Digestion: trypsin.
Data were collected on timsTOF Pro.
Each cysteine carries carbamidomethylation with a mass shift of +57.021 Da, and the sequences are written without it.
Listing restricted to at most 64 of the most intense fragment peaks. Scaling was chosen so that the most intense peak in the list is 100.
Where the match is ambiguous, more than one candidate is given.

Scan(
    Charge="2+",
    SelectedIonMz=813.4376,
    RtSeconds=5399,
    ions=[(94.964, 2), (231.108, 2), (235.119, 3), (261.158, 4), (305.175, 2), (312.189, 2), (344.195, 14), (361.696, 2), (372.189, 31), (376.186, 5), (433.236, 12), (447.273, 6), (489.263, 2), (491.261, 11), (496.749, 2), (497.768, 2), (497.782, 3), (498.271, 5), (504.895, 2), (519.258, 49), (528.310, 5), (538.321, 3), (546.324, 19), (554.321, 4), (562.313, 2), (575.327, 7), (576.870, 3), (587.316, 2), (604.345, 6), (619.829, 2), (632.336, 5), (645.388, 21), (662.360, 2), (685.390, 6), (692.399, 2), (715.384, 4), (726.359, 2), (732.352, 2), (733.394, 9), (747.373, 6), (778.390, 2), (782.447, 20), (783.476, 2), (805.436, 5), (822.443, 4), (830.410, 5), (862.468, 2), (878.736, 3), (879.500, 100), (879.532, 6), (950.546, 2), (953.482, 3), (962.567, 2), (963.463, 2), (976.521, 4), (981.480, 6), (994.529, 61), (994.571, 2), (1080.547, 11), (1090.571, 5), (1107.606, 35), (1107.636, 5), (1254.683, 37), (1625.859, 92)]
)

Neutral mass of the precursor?
1624.861 Da [(m/z − 1.00728) × 2].

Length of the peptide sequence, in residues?
14 residues long.

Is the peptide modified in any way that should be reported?
Modified: yes (cyclisation to pyroglutamate on the N-terminus).

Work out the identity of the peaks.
[(879.50, "y8"), (1625.86, "parent"), (994.53, "y9"), (519.26, "b4"), (1254.68, "y11"), (1107.61, "y10"), (372.19, "b3"), (645.39, "y6"), (782.45, "y7"), (546.32, "y5"), (344.20, "a3"), (433.24, "y4"), (491.26, "a4"), (1080.55, "b9"), (575.33, "internal PHVLQ"), (604.35, "a5"), (447.27, "internal PHVL"), (747.37, "b6"), (981.48, "b8"), (632.34, "b5"), (528.31, "y5-H2O"), (1090.57, "y10-NH3"), (376.19, "internal FID"), (976.52, "y9-H2O"), (261.16, "internal FI"), (953.48, "a8"), (235.12, "internal PH"), (662.36, "internal PHVLQS"), (489.26, "y9-NH3++"), (963.46, "b8-H2O"), (862.47, "y8-NH3"), (231.11, "a2"), (497.77, "y9++")]

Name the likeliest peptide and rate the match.
(pyro)-QFIFIDPHVLQSAK, probability 0.99

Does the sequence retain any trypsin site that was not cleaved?
No missed cleavages.

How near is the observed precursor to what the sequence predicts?
Theoretical m/z = 813.4379, thus error = -0.4 ppm.

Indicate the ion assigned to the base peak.
For m/z 879.500, the assignment is y8: the last 8 residues (PHVLQSAK), charge 1+.